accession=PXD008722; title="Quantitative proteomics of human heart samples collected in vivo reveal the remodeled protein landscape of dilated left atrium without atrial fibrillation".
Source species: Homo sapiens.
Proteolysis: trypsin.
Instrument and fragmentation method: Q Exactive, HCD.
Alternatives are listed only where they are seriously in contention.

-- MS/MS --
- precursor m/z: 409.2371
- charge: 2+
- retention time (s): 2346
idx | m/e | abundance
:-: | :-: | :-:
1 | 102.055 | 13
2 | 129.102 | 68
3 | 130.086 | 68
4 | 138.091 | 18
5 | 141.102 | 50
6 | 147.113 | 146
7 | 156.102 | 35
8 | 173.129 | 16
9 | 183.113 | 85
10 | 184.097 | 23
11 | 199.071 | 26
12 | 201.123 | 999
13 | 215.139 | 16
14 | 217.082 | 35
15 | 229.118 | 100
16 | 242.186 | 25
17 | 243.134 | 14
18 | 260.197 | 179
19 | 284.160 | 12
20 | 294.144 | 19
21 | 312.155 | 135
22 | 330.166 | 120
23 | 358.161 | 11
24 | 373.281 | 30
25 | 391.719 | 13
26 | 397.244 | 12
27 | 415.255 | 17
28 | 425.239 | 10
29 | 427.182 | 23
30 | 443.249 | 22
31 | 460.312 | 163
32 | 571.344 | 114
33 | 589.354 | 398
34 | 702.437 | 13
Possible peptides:
1. DLESIIK: confident, 99%
PTMs: none; Chemical formula: C36H64N8O13; Monoisotopic mass: 816.4593 Da; Intensity explained: 85%; Bonds covered: 6 of 6; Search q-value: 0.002; Protein's organism: Homo sapiens; Measured neutral mass: 816.460 Da
Fragment ions: y1 at 147.113, y2 at 260.197, y3 at 373.281, y4 at 460.312, y5 at 589.354, y6 at 702.437, b2 at 229.118, b3 at 358.161, y1-H2O at 129.102, y1-NH3 at 130.086, y2-H2O at 242.186, y5-H2O at 571.344, b4-H2O at 427.182, a2 at 201.123, a3 at 330.166, ES-H2O internal at 199.071, LE-CO internal at 215.139, ES internal at 217.082, LE internal at 243.134, LESI internal at 443.249, imm(E) at 102.055